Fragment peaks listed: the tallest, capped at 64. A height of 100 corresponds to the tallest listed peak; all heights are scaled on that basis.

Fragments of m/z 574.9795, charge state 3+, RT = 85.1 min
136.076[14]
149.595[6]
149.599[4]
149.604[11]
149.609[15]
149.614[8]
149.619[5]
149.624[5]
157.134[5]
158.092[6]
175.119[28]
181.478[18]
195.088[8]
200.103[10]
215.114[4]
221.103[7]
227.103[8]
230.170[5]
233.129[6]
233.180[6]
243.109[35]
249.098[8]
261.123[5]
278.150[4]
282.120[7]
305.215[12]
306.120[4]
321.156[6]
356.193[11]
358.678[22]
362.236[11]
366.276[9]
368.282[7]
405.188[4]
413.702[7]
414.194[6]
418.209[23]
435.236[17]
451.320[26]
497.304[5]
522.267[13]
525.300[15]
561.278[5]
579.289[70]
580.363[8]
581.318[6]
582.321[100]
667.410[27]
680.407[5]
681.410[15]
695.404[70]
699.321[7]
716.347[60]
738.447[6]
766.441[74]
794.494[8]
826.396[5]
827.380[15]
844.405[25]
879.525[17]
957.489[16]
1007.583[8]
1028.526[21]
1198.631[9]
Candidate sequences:
#1 [TMTpro]-GYGIALQHGSPYR	secure, 99%
Elemental formula: C72[13C]7H120N20[15N]2O21; Theoretical neutral mass: 1721.9174 Da; Explained intensity: 74%; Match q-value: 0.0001; Neutral mass: 1721.917 Da; Residues the ladder does not order: P11-Y12
Fragment assignments:
136.076  imm Y
158.092  y1-NH3
175.119  y1
195.088  internal HG
233.129  internal PY-CO
261.123  internal PY
282.120  internal HGS
305.215  cleaved tag
321.156  y2-NH3
358.678  y6^2
362.236  b1
413.702  y7-H2O^2
414.194  y7-NH3^2
418.209  y3-NH3
435.236  y3
497.304  a2
522.267  y4
525.300  b2
561.278  y5-H2O
579.289  y5
582.321  b3
667.410  a4
695.404  b4
699.321  y6-NH3
716.347  y6
738.447  a5
766.441  b5
826.396  y7-H2O
827.380  y7-NH3
844.405  y7
879.525  b6
957.489  y8
1007.583  b7
1028.526  y9
1198.631  y11

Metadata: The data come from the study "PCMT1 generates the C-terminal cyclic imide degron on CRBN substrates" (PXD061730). The study's record names Homo sapiens and Mus musculus. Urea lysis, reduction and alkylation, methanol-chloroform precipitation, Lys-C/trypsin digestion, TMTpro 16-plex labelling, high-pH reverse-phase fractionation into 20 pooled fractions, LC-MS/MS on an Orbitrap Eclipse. Sample details: run type: fraction series; material: hippocampus; tmt channels: wild type and Crbn knockout mice (4 each); fraction: 14. Digestion was done with trypsin. Precursors were fragmented using HCD; instrument: Orbitrap Eclipse.